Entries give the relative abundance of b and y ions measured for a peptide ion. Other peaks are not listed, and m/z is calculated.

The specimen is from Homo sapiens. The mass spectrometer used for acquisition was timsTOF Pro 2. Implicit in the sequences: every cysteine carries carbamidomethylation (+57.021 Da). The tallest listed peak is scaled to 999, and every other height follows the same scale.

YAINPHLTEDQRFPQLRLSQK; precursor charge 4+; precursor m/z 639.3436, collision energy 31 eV
235.1077(685) [b2], 348.1918(679) [b3], 462.2347(935) [b4], 485.2956(616) [y8++]
558.8298(639) [y9++], 559.2875(529) [b5], 700.9097(999) [y11++], 793.3915(761) [b13++]
809.4305(308) [b7], 822.9445(529) [y13++], 873.4683(621) [y14++], 930.0103(668) [y15++]
962.4892(285) [b16++], 969.5840(354) [y8], 998.5398(511) [y16++], 1040.5398(412) [b17++]
1047.0662(563) [y17++], 1116.6525(192) [y9], 1154.5476(250) [b10]

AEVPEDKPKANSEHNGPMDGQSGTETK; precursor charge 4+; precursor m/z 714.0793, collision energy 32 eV
300.1554(649) [b3], 478.2508(714) [y4], 533.2824(993) [b10++], 535.2722(720) [y5]
575.7559(753) [y11++], 604.2666(979) [y12++], 622.3043(396) [y6], 750.3629(162) [y7]
766.8706(746) [b14++], 807.3843(539) [y8], 852.4028(837) [b16++], 922.4113(65) [y9]
994.4423(623) [y19++], 1023.9629(999) [b19++], 1042.9688(746) [y20++], 1053.4517(65) [y10]
1150.5045(65) [y11], 1160.0189(188) [b22++], 1207.5260(921) [y12]

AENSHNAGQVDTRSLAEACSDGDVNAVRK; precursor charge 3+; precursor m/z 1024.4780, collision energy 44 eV
539.2208(951) [b5], 858.4792(485) [y8], 974.9789(562) [y18++], 1060.5382(999) [y10]
1123.4763(359) [b11], 1174.5667(960) [y22++], 1193.5017(524) [b23++], 1267.1066(194) [y24++]
1463.1606(87) [b28++]

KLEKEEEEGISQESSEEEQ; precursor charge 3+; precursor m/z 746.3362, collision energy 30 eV
371.2289(525) [b3], 405.1616(219) [y3], 443.7295(500) [b7++], 508.2508(546) [b8++]
534.2042(484) [y4], 536.7615(442) [b9++], 593.3035(734) [b10++], 621.2362(489) [y5]
636.8195(770) [b11++], 700.8488(822) [b12++], 708.2682(531) [y6], 757.4091(135) [b6]
765.3701(541) [b13++], 808.8861(468) [b14++], 837.3109(421) [y7], 852.4022(775) [b15++]
916.9235(536) [b16++], 981.4448(999) [b17++], 1015.4942(349) [b8], 1045.9661(744) [b18++]
1052.4015(640) [y9]